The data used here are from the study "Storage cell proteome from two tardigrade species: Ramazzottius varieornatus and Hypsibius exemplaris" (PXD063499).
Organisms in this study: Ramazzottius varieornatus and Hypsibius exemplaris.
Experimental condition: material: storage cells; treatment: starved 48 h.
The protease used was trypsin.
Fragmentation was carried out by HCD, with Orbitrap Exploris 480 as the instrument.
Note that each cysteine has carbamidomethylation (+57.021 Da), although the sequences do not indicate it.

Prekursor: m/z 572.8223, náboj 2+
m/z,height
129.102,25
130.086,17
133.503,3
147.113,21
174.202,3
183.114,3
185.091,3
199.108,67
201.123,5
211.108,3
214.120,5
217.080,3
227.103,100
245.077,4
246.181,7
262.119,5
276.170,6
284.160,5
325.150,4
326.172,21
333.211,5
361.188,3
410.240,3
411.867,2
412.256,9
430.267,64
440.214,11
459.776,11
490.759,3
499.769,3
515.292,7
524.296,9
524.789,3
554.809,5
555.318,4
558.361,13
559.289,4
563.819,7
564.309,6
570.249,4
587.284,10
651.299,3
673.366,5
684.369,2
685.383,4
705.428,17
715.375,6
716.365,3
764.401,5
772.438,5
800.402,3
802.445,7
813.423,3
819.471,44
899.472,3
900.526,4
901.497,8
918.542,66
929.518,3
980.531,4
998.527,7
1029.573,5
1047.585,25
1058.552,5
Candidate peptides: {"PEVNFKPSVK": "99%"}
PTMs: none; Precursor error: +1.1 ppm; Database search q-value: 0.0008; Protein: Vitellogenin (RvY_01073-1, A0A1D1UL42); Organism: Ramazzottius varieornatus; Precursor neutral mass: 1143.630 Da
Fragment ions:
227.10 b2
199.11 a2
918.54 y8
430.27 y4
819.47 y7
1047.59 y9
129.10 y1-H2O
326.17 b3
147.11 y1
705.43 y6
130.09 y1-NH3
558.36 y5
459.78 y8++
440.21 b4
587.28 b5
412.26 y4-H2O
524.30 y9++
998.53 b9
563.82 precursor-H2O++
246.18 y2
802.45 y7-NH3
515.29 y9-H2O++
276.17 int. FK
564.31 precursor-NH3++
715.38 b6
1029.57 y9-H2O
214.12 int. VN
262.12 int. NF
333.21 y3
284.16 int. PSV
559.29 a5
900.53 y8-H2O
361.19 int. VNF
490.76 b9-H2O++
185.09 int. PS
499.77 b9++
899.47 b8
410.24 y7++